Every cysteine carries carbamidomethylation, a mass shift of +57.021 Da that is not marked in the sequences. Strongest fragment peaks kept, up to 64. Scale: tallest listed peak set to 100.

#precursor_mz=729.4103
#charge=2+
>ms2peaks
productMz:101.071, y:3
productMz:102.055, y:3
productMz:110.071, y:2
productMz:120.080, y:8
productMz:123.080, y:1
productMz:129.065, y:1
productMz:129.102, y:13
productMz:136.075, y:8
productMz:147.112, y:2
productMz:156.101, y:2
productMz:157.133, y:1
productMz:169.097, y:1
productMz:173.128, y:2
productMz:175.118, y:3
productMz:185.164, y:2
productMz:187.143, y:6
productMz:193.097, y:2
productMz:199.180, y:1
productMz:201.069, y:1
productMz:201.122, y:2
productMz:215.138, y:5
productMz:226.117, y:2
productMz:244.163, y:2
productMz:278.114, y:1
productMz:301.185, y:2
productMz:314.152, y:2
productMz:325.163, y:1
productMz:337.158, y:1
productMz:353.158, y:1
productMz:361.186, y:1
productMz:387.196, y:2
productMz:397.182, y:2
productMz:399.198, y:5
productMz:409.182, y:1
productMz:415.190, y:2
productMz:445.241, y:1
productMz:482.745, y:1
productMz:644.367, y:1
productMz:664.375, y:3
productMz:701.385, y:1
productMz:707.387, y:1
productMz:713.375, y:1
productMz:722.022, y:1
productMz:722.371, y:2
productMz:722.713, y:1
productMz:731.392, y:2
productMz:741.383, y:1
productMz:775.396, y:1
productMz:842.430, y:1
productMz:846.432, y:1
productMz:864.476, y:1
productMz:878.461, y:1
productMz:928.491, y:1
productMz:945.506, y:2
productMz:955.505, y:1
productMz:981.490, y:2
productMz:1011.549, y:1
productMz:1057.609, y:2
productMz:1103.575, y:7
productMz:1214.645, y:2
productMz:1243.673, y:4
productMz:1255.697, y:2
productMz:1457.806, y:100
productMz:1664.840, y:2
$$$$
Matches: {"TIADIIRTCLGPK": "90%"}
Mods: only the fixed ones; Molecular formula: C63H112N18O19S; Precursor mass error: -0.8 ppm; Share of listed intensity explained: 56%; Backbone bonds with an ion: 5 of 12; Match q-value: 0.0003; Neutral mass: 1456.806 Da
Peak assignments: 129.102 (y1-H2O); 147.112 (y1); 187.143 (a2); 215.138 (b2); 244.163 (y2); 301.185 (y3); 1057.609 (y9); 1214.645 (b11); 1243.673 (y11); 1457.806 (parent)

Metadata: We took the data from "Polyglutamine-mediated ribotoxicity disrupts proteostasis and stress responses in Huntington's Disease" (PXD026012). Species listed for the study: Homo sapiens and Mus musculus. Polysome or detergent-resistant aggregate proteins precipitated with methanol-chloroform, reduced, alkylated and trypsin digested in urea. Peptides were separated by nanoLC on a C18 EASY-Spray column and analysed by data-dependent MS/MS on a Q Exactive Plus or Orbitrap Elite. Sample conditions: method: HCD, Orbitrap MS/MS peak list (MaxQuant). Proteolysis was carried out with trypsin. Note that fragments of known charge are reported as if singly charged.